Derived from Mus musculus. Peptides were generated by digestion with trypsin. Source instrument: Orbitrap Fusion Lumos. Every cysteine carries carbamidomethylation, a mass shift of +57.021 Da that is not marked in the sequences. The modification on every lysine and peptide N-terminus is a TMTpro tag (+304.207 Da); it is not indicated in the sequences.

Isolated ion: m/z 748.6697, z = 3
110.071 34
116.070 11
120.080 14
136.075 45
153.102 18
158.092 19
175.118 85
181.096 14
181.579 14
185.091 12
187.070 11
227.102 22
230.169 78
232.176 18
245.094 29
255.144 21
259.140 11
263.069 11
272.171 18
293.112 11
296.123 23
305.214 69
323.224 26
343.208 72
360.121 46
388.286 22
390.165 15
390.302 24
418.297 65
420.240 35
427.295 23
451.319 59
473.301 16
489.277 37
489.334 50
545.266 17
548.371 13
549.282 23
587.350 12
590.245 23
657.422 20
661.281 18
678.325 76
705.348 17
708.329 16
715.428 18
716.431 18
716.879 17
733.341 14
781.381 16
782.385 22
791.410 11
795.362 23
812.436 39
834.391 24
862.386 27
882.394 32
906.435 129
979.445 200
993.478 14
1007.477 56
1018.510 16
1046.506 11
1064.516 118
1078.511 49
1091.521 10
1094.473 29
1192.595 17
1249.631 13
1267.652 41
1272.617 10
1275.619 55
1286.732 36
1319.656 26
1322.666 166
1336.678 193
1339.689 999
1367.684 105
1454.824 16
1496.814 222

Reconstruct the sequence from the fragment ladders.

The neutral mass of the precursor (m/z 748.6697, 3+) is 2242.987 Da.

We read the y series from the C-terminus, starting from water plus a proton (19.018):
y1 175.118: +156.100 = R
y2 272.171: +97.053 = P
y3 343.208: +71.037 = A
y5 545.266: +202.058 = a gap that may be A + M, or D + S (this step gives no order)
y6 708.329: +163.063 = Y
y7 795.362: +87.033 = S
y8 882.394: +87.032 = S
y9 979.445: +97.051 = P
y10 1094.473: +115.028 = D
Step from the last y ion to MH+: 1149.52 = an unresolved gap

Here is the b series, read from the N-terminus and starting from a proton (1.007):
b1 420.240: +419.233 = D with the terminal +304.21
b2 549.282: +129.042 = E
b3 678.325: +129.043 = E
b4 791.410: +113.085 = L/I
b5 906.435: +115.025 = D

Given the precursor mass, the b ion at 906.435 and the y ion at 1094.473 break bonds that are 244.09 apart: a gap that may be M(+15.99) + P (this step gives no order)

Sequence with mass gaps: DEELD{244.09}DPSSY{202.058}APR. Each L may be isoleucine.

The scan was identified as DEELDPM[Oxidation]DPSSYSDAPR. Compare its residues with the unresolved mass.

The gap of 244.09 is PM[Oxidation], calculated 244.088.
The gap of 202.058 is SD, calculated 202.059.
Whole peptide: calculated 2242.986 Da, measured 2242.987.

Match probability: 99%
Marked peaks: y9+ 979.445 | b5+ 906.435 | y1+ 175.118 | b3+ 678.325 | y3+ 343.208 | intact tag 305.214 | DPM[Oxidation] internal 360.121 | immonium Y 136.075 | b1+ 420.240 | y8+ 882.394 | y10+ 1094.473 | b2+ 549.282 | y7+ 795.362 | y2-NH3+ 255.144 | y1-NH3+ 158.092 | y2+ 272.171 | y5+ 545.266 | y6+ 708.329 | b4+ 791.410
Another precursor seems to contribute: LAPEYEAAATR [z=2] - y5+ 489.277 | b2+ 489.334 | b4+ 715.428 | y7+ 781.381 | y9+ 1007.477 | y10+ 1078.511